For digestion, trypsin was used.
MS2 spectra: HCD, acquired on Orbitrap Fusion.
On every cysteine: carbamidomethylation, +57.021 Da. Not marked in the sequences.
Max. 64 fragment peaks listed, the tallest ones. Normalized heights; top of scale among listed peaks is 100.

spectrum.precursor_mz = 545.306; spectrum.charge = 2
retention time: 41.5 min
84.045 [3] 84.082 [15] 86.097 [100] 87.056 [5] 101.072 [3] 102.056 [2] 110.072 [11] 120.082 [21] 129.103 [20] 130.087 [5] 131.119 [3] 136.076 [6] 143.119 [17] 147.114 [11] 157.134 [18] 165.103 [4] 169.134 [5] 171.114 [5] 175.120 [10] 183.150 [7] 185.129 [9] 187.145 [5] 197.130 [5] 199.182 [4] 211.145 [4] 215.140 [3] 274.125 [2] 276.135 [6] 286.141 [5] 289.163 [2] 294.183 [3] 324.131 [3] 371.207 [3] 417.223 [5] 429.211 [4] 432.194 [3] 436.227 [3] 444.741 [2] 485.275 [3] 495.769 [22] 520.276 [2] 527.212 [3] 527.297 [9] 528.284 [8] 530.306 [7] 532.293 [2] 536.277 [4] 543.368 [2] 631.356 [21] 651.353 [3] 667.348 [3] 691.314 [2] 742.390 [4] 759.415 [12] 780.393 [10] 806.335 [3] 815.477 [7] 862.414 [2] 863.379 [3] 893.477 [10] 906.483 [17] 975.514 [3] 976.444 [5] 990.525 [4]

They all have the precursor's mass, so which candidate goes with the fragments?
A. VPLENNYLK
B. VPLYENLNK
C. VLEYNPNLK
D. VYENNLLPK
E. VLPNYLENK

A = VPLENNYLK. b and y ions matched in the spectrum: 8 for A, 6 for B, 3 for C, 3 for D and 4 for E.

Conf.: 99%
Fragment assignments:
- 84.05: Imm-E-H2O
- 84.08: Imm-K-NH3
- 86.10: Imm-L/I
- 87.06: Imm-N
- 102.06: Imm-E
- 129.10: y_1-H2O
- 130.09: y_1-NH3
- 136.08: Imm-Y
- 147.11: y_1
- 169.13: a_2
- 197.13: b_2
- 495.77: y_8 2+
- 520.28: y_4-NH3
- 536.28: b_5-NH3
- 651.35: y_5
- 667.35: b_6
- 780.39: y_6
- 893.48: y_7
- 990.53: y_8